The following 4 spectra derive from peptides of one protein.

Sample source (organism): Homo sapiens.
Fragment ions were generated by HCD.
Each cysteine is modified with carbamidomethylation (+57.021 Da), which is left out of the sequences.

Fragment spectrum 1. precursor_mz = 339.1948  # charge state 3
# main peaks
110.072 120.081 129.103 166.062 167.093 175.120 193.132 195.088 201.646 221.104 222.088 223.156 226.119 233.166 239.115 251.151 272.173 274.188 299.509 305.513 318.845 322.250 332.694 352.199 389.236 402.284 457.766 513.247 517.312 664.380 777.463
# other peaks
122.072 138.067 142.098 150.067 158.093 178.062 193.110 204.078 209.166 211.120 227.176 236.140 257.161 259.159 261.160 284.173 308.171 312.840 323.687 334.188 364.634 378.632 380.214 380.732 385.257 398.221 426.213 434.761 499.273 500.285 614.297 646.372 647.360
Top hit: THLFDKVR, 99%
Interpreted peaks: immonium H at 110.072 | immonium F at 120.081 | y1-NH3 at 158.093 | y1 at 175.120 | y3-NH3++ at 193.132 | y3++ at 201.646 | a2 at 211.120 | b2-H2O at 221.104 | int(HL-CO) at 223.156 | int(LF-CO) at 233.166 | b2 at 239.115 | int(HL) at 251.151 | y2-NH3 at 257.161 | y4++ at 259.159 | int(LF) at 261.160 | y2 at 274.188 | y7+++ at 305.513 | y5-H2O++ at 323.687 | y5++ at 332.694 | b3-H2O at 334.188 | b3 at 352.199 | y3-NH3 at 385.257 | y6++ at 389.236 | int(HLF) at 398.221 | y3 at 402.284 | y7++ at 457.766 | b4 at 499.273 | y4-NH3 at 500.285 | int(HLFD) at 513.247 | y4 at 517.312 | b5 at 614.297 | y5-H2O at 646.372 | y5-NH3 at 647.360 | y5 at 664.380 | y6 at 777.463

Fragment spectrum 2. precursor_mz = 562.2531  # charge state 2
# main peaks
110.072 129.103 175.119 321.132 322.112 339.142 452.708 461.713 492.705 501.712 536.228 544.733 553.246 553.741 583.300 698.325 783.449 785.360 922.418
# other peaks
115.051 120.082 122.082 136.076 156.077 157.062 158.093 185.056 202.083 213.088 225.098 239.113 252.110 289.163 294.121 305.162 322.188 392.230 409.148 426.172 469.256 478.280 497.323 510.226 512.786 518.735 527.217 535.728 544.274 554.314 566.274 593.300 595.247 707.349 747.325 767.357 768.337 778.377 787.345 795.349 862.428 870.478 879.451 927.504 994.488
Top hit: SNHSDNFFR, 99%
Interpreted peaks: immonium H at 110.072 | immonium F at 120.082 | y1-NH3 at 158.093 | y1 at 175.119 | b2-NH3 at 185.056 | b2 at 202.083 | int(HS) at 225.098 | int(NH) at 252.110 | y2-NH3 at 305.162 | b3-H2O at 321.132 | b3-NH3 at 322.112 | y2 at 322.188 | b3 at 339.142 | b4-NH3 at 409.148 | b4 at 426.172 | y7-H2O++ at 452.708 | y7++ at 461.713 | y3 at 469.256 | y8-NH3++ at 510.226 | y8++ at 518.735 | p-H2O++ at 553.246 | p-NH3++ at 553.741 | y4-NH3 at 566.274 | y4 at 583.300 | y5 at 698.325 | y6-NH3 at 768.337 | y6 at 785.360 | y7 at 922.418

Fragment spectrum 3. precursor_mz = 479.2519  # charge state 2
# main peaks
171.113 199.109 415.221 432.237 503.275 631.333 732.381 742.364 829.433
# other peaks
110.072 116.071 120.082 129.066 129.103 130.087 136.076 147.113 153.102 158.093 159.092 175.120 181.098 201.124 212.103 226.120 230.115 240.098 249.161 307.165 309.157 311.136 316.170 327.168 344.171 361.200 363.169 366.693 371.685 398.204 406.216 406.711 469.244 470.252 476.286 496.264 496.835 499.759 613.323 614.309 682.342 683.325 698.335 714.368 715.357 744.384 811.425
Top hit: GAPTQAAWR, 99%
Interpreted peaks: b2 at 129.066 | y1-NH3 at 158.093 | immonium W at 159.092 | int(PT-CO) at 171.113 | y1 at 175.120 | int(PT-H2O) at 181.098 | int(PT) at 199.109 | int(TQ-H2O) at 212.103 | b3 at 226.120 | int(TQ) at 230.115 | b4-H2O at 309.157 | y5++ at 316.170 | b4 at 327.168 | y2-NH3 at 344.171 | y2 at 361.200 | y6++ at 366.693 | int(APTQ) at 398.204 | y7-H2O++ at 406.216 | y7-NH3++ at 406.711 | y7++ at 415.221 | y3 at 432.237 | int(PTQAA) at 469.244 | y4 at 503.275 | y5-NH3 at 614.309 | y5 at 631.333 | y6-H2O at 714.368 | y6-NH3 at 715.357 | y6 at 732.381 | y7-H2O at 811.425 | y7 at 829.433

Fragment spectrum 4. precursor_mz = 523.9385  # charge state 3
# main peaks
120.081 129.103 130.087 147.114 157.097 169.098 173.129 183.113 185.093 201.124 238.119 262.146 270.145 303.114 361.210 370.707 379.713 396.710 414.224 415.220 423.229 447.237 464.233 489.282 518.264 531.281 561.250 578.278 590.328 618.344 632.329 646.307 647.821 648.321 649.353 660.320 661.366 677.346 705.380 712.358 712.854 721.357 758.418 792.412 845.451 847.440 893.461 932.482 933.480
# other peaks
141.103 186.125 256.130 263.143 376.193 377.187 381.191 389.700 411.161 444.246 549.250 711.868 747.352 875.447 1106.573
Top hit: KFGMNVTSSEKVDK, 99%
Interpreted peaks: immonium F at 120.081 | y1-H2O at 129.103 | y1-NH3 at 130.087 | y1 at 147.114 | int(GMN) at 303.114 | y3 at 361.210 | b7-NH3++ at 381.191 | b7++ at 389.700 | y7++ at 396.710 | int(SEKV) at 444.246 | y8++ at 447.237 | b4 at 464.233 | p-NH3+++ at 518.264 | b5-NH3 at 561.250 | b5 at 578.278 | y5 at 618.344 | y12++ at 647.821 | y12++ 13C at 648.321 | a6 at 649.353 | b6-NH3 at 660.320 | b6 at 677.346 | y6 at 705.380 | y13++ at 721.357 | y7 at 792.412 | y8-H2O at 875.447 | y8 at 893.461 | y10 at 1106.573

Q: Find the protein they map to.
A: Phosphatidylinositol-3,5-bisphosphate 3-phosphatase MTMR14 (MTMR14, Q8NCE2).

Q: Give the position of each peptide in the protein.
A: THLFDKVR (189-196), KFGMNVTSSEKVDK (222-235), GAPTQAAWR (471-479), SNHSDNFFR (518-526).

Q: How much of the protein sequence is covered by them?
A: 40 of 650 residues (6%).